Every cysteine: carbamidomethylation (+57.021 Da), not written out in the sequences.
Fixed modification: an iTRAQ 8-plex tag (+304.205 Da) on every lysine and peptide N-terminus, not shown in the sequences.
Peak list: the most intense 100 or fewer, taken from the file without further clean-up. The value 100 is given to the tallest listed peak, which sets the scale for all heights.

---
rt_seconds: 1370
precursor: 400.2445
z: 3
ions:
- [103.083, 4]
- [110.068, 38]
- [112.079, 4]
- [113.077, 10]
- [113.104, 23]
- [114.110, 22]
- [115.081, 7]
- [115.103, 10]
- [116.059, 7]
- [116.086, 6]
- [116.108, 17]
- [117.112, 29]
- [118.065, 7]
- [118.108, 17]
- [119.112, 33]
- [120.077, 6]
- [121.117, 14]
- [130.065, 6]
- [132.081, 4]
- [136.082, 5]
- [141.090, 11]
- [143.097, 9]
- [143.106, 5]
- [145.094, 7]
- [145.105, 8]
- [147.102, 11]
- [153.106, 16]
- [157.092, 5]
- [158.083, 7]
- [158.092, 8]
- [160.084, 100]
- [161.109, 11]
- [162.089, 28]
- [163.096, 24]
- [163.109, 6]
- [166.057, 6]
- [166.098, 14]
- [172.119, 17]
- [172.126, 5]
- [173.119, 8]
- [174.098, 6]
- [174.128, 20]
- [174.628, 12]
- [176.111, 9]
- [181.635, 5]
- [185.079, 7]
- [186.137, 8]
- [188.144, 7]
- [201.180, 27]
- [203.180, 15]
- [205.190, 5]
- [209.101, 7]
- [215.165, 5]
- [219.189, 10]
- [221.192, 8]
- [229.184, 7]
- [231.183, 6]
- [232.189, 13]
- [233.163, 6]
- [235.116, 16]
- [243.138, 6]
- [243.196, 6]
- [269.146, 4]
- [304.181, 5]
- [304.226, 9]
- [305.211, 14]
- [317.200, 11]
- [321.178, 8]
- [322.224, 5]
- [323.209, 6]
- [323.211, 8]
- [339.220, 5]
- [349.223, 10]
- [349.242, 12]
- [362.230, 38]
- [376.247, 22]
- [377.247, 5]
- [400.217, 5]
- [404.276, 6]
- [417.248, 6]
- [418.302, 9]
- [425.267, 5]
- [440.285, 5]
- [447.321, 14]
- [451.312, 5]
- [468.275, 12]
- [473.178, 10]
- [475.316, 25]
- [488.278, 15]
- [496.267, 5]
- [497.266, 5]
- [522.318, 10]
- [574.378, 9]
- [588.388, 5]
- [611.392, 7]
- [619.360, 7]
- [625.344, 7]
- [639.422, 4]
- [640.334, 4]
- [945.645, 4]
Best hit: GLVHALER (0.98)
Modified residues: only the fixed ones
Precursor mass error: -1.7 ppm
Matched intensity: 30%
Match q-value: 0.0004
Organism: Mus musculus
Peak identities: Imm-H (110.068) | tag reporter (113.104) | tag reporter (114.110) | tag reporter (115.103) | tag reporter (116.108) | tag reporter (117.112) | tag reporter (118.108) | tag reporter (119.112) | tag reporter (121.117) | y1-NH3+ (158.092) | whole tag (305.211) | b1+ (362.230) | y3+ (417.248) | a2+ (447.321) | b2+ (475.316) | y4+ (488.278) | b3+ (574.378) | y5+ (625.344)

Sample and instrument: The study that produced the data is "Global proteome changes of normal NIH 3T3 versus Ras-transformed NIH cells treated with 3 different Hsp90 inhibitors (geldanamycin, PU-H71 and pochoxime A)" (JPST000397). Sample species: Mus musculus. Recorded for this sample: material: cultured fibroblast cells; time: 24 h treatment; medium: DMEM with 10% fetal bovine serum; mixed in run: normal NIH-3T3 and Ras-transformed NIH-3T3 cells treated with vehicle (DMSO), geldanamycin, PU-H71 or pochoxime A. enzyme=trypsin. Data acquired on TripleTOF 5600.